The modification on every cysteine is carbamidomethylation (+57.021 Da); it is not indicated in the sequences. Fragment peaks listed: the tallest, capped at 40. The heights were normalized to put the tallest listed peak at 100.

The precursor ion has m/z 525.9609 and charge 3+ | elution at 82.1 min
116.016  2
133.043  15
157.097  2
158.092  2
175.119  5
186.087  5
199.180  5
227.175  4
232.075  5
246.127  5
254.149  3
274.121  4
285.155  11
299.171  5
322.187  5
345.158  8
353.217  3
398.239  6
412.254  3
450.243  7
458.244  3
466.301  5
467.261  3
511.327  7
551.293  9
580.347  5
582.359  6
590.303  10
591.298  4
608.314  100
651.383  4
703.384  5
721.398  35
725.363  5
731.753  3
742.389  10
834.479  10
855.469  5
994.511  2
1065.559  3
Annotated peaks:
608.314: y5
721.398: y6
133.043: C(cam) immonium
285.155: b3
834.479: y7
742.389: b7
590.303: y5-H2O
551.293: y4
345.158: int LAC
511.327: b5
450.243: y3
582.359: b6
398.239: b4
299.171: int GQL
703.384: y6-H2O
232.075: int AC
199.180: int LL-CO
855.469: b8
322.187: y2
175.119: y1
725.363: b7-NH3
186.087: int GQ
246.127: int CL-CO
274.121: int CL
227.175: int LL
458.244: int LLAC
412.254: int GQLL
157.097: b2
994.511: y8
158.092: y1-NH3
Suggested sequence: VGQLLACLIGTQFR, near certain
Mods: only the fixed ones | Formula: C70H118N20O19S | Precursor error: +0.4 ppm | From protein: Myeloperoxidase (Mpo, P11247) | Organism: Mus musculus

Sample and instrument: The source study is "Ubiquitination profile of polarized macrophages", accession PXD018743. Sample from Mus musculus. Sample details: material: macrophages; treatment: interleukin-4; extract: K-ε-GG ubiquitin remnant peptide enrichment. Protease used: trypsin. Setup: Q Exactive, HCD.